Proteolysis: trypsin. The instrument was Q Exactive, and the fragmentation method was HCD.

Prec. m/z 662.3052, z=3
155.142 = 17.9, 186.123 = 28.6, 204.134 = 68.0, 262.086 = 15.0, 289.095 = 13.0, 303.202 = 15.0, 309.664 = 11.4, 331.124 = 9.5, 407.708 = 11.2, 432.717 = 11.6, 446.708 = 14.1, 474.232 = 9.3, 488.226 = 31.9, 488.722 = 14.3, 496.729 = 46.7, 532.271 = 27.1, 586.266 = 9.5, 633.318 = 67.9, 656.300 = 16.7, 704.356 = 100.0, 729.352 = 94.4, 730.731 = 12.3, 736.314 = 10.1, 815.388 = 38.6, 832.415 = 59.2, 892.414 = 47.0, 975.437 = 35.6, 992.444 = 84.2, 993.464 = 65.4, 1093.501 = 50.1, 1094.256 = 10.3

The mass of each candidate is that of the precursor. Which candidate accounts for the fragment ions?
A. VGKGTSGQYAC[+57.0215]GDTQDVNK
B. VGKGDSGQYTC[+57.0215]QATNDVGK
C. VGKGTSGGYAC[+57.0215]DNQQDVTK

Choose B, VGKGDSGQYTC[+57.0215]QATNDVGK.

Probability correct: 99%
Fragment assignments:
y2-H2O	186.123
y2	204.134
int. TC[+57.0215]	262.086
int. C[+57.0215]Q	289.095
y3	303.202
int. TND	331.124
y8-H2O++	407.708
b9++	446.708
b10-H2O++	488.226
b10-NH3++	488.722
y9++	496.729
y5	532.271
y6	633.318
prec-H2O+++	656.300
y7	704.356
b8	729.352
y8-NH3	815.388
y8	832.415
b9	892.414
y9	992.444
b10	993.464
y10	1093.501